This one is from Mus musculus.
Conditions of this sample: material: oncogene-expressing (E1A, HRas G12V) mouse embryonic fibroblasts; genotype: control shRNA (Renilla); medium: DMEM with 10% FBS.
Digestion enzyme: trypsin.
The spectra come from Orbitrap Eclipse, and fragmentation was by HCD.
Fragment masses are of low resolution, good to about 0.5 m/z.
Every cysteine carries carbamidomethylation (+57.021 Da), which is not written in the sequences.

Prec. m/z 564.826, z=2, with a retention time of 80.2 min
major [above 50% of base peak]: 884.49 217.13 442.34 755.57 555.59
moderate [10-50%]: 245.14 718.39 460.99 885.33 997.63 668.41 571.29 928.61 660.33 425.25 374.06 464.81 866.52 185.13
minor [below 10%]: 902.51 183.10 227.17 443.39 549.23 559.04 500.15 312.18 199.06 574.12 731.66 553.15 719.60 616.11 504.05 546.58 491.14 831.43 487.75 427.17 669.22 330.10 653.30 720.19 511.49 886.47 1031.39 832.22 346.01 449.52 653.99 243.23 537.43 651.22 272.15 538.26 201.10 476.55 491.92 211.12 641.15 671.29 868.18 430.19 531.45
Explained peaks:
y4	442.34
y6 +LL	668.41
y7 +S	755.57
y8 +E	884.49
y9 +L	997.63
b2 +ML	245.14
b3 +E	374.06
b4 +S	460.99
y4-NH3	425.25
y8-H2O	866.52
b2-H2O	227.17
a2	217.13
y4 M+1	443.39
y6 M+1	669.22
y8 M+1	885.33
Leading candidate: MLESLLPGIR (confidence 99%)
Modifications: none; Monoisotopic mass: 1127.6373 Da; Matched intensity: 54%; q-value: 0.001; From protein: Puromycin-sensitive aminopeptidase (Npepps, Q11011); Protein's organism: Mus musculus; Measured neutral mass: 1127.637 Da; Peptide ends: one end was not made by the enzyme; Order not shown by the fragments: P7-R10